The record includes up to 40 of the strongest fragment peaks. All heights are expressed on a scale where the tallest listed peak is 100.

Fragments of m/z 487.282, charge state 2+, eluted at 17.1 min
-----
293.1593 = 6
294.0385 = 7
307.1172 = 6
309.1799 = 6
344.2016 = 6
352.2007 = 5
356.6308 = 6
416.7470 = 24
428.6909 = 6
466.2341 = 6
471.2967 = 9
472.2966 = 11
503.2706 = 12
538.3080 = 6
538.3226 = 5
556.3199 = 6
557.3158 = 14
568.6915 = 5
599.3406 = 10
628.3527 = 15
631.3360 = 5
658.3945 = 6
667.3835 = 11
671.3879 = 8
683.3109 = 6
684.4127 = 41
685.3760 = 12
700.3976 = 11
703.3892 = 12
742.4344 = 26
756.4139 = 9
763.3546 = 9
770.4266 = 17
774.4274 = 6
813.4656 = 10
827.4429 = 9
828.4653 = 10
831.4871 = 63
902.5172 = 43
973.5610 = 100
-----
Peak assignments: 471.2967 y5; 684.4127 y7 +GR; 831.4871 y8 +F; 902.5172 y9 +A; 503.2706 b5; 770.4266 b8 +PVA; 827.4429 b9 +G; 667.3835 y7-NH3; 742.4344 a8
Hits:
#1 AAFGRPVAGK 0.99
Matched intensity: 39%
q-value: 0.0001
Protein match: Multimodular transpeptidase-transglycosylase PbpC (pbpC, A0A0H3CES2)
Protein positions: 608-617
Organism: Caulobacter vibrioides
Measured neutral mass: 972.549 Da

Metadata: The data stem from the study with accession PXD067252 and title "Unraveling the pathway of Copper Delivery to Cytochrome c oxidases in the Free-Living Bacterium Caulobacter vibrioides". The origin of the sample is Caulobacter vibrioides NA1000. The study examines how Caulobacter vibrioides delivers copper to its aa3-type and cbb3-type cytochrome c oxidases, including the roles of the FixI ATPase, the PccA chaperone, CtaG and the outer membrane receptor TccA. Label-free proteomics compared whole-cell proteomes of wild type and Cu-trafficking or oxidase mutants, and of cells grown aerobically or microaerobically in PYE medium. Peptides were generated by digestion with trypsin. Spectra from timsTOF Pro.